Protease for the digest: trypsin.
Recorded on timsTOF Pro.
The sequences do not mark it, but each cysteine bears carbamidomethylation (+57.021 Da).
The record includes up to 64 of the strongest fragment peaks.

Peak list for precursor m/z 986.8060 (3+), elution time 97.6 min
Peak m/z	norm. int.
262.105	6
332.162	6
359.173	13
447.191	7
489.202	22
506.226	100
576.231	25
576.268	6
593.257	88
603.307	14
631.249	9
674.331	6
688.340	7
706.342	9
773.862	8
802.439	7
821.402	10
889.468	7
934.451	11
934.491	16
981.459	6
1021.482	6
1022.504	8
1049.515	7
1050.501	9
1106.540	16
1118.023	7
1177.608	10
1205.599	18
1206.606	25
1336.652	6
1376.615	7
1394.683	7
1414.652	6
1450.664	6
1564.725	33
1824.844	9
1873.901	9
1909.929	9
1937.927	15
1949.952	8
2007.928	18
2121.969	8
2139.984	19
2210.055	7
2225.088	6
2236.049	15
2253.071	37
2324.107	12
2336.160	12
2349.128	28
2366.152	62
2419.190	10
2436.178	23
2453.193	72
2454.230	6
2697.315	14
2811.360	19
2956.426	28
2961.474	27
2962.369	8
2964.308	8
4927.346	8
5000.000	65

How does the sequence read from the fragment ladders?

Precursor (3+) at m/z 986.8060: neutral mass 2957.396 Da.

y ions, from the C-terminus, starting at water plus a proton (19.018):
y2 262.105: +243.087 = a gap that may be D + Q, or E + N, or G + W (this step gives no order)
y4 506.226: +244.121 = a gap that may be F + P, or L/I + M (this step gives no order)
y5 593.257: +87.031 = S
y6 706.342: +113.085 = L/I
y8 934.451: +228.109 = a gap that may be D + L/I, or E + V, or M + P (this step gives no order)
y9 1021.482: +87.031 = S
y? 1394.683: +373.201 = a gap, left open
Beyond the last y ion, up to the whole peptide (MH+): 1563.72 = a gap, left open

b ions read from the N-terminal end; the starting point is a proton (1.007):
b? 674.331: +673.324 = a gap, left open
b? 821.402: +147.071 = F
b? 934.491: +113.089 = L/I
b? 1049.515: +115.024 = D
b? 1106.540: +57.025 = G
b? 1205.599: +99.059 = V
b? 1336.652: +131.053 = M
b? 1564.725: +228.073 = perhaps N + N
b? 1824.844: +260.119 = a gap that may be L/I + M(+15.99), or P + Y (this step gives no order)
b? 1937.927: +113.083 = L/I
b? 2139.984: +202.057 = a gap that may be D + S (this step gives no order)
b? 2253.071: +113.087 = L/I
b? 2366.152: +113.081 = L/I
b? 2453.193: +87.041 = S
b? 2697.315: +244.122 = a gap that may be F + P, or L/I + M (this step gives no order)
b? 2811.360: +114.045 = N
(MH+ - H2O) less the final b ion: 129.03 = E

The complement of y 934.451 lies 115.02 from b 2139.984: D

From these steps alone: {673.324}FLDGVM{228.073}{260.119}LSDLLS{244.122}NE. L stands for leucine or isoleucine, which have the same mass.

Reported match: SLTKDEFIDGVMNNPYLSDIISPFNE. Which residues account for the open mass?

673.324: SLTKDE, 673.328 by calculation
228.073: NN, 228.086 by calculation
260.119: PY, 260.116 by calculation
244.122: PF, 244.121 by calculation
Total: 2957.400 Da calculated, 2957.396 Da from the precursor.

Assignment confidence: firm
Labelled peaks: 262.105 y2 +NE, 506.226 y4 +PF, 593.257 y5 +S, 706.342 y6 +I, 934.451 y8 +DI, 1021.482 y9 +S, 1394.683 y12 +PYL, 674.331 b6, 821.402 b7 +F, 934.491 b8 +I, 1049.515 b9 +D, 1106.540 b10 +G, 1205.599 b11 +V, 603.307 b11++, 1336.652 b12 +M, 1564.725 b14 +NN, 1824.844 b16 +PY, 1937.927 b17 +L, 2139.984 b19 +SD, 2253.071 b20 +I, 2366.152 b21 +I, 2453.193 b22 +S, 2697.315 b24 +PF, 2811.360 b25 +N, 489.202 y4-NH3, 576.231 y5-NH3, 688.340 y6-H2O, 773.862 b14-H2O++, 2007.928 b18-NH3, 2121.969 b19-H2O, 2236.049 b20-NH3, 1118.023 b20-H2O++, 2349.128 b21-NH3, 2436.178 b22-NH3, 1177.608 a11, 1909.929 a17, 2225.088 a20, 332.162 internal-SPF, 359.173 internal-PFN, 576.268 internal-PYLSD, 1206.606 b11 iso1